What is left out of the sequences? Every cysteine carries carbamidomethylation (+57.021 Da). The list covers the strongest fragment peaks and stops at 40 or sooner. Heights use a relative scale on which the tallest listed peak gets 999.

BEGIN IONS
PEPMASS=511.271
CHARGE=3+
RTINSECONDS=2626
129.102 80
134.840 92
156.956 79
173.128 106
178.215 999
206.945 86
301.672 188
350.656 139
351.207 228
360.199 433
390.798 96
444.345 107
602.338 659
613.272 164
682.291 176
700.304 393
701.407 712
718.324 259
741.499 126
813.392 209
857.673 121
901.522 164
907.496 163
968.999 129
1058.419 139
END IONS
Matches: {"HSATFSSIVK(+114.04)GQR": "90%"}
Chemical formula: C65H106N22O21; Explained intensity: 54%; Cleavages seen: 4 of 12; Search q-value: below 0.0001; Organism: Homo sapiens; Precursor neutral mass: 1530.791 Da
Marked peaks: 301.672 = y4^2 | 350.656 = b7-H2O^2 | 351.207 = y5^2 | 360.199 = y3 | 602.338 = y4 | 613.272 = b6-H2O | 700.304 = b7-H2O | 701.407 = y5 | 813.392 = b8-H2O | 901.522 = y7

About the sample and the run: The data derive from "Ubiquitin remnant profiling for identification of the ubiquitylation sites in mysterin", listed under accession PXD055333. The sample was sourced from Homo sapiens. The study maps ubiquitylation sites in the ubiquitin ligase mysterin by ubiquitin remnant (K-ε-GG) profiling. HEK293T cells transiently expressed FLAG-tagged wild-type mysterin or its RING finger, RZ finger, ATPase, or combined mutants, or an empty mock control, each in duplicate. Sample conditions: strain: HEK293T; material: cells; extract: K-ε-GG ubiquitin remnant peptide enrichment. Protein digestion was performed with trypsin. Setup: Orbitrap Fusion Lumos, HCD.